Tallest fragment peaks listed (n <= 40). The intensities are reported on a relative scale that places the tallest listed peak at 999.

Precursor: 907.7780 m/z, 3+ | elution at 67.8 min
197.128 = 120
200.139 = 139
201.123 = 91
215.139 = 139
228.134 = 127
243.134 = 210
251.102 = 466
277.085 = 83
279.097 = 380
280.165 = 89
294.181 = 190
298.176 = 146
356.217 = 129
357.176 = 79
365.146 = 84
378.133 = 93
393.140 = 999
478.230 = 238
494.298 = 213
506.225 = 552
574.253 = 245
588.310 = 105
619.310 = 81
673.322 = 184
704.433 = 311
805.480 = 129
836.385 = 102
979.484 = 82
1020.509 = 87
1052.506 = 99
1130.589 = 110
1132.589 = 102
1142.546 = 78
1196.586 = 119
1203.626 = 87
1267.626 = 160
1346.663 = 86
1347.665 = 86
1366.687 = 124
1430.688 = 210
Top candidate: DYNIIPVTM[Oxidation]EVYADM[Oxidation]ETPISLFK, 99%
Elemental formula: C123H189N25O40S2 | Monoisotopic mass: 2720.2965 Da | Precursor mass error: +5.8 ppm | Share of listed intensity explained: 81% | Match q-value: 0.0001 | Protein: Anthranilate synthase component 1 (trpE, A3DDT0) | Protein positions: 15-37 | Organism: Acetivibrio thermocellus | Precursor neutral mass: 2720.312 Da
Ions assigned:
* 197.128 = int. PV
* 200.139 = int. NI-CO
* 201.123 = int. VT
* 228.134 = int. NI
* 251.102 = a2
* 277.085 = int. M[Oxidation]E
* 279.097 = b2
* 280.165 = int. PVT-H2O
* 294.181 = y2
* 298.176 = int. PVT
* 365.146 = a3
* 378.133 = int. TM[Oxidation]E
* 393.140 = b3
* 478.230 = a4
* 494.298 = y4
* 506.225 = b4
* 574.253 = int. PVTM[Oxidation]E
* 619.310 = b5
* 673.322 = int. PVTM[Oxidation]EV
* 704.433 = y6
* 805.480 = y7
* 1132.589 = y10-CH4SO
* 1196.586 = y10
* 1203.626 = y11-CH4SO
* 1267.626 = y11
* 1366.687 = y12-CH4SO
* 1430.688 = y12

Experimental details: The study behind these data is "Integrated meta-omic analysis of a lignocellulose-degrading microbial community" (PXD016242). Recorded for this sample: organism: SEM1b microbial consortium (Ruminiclostridium thermocellum, Coprothermobacter proteolyticus, Methanothermobacter thermautotrophicus and others); material: cells from culture; medium: spruce cellulose medium; time: 23 h. Enzymatic digestion was performed using trypsin. How were the spectra acquired? On Q Exactive, using HCD.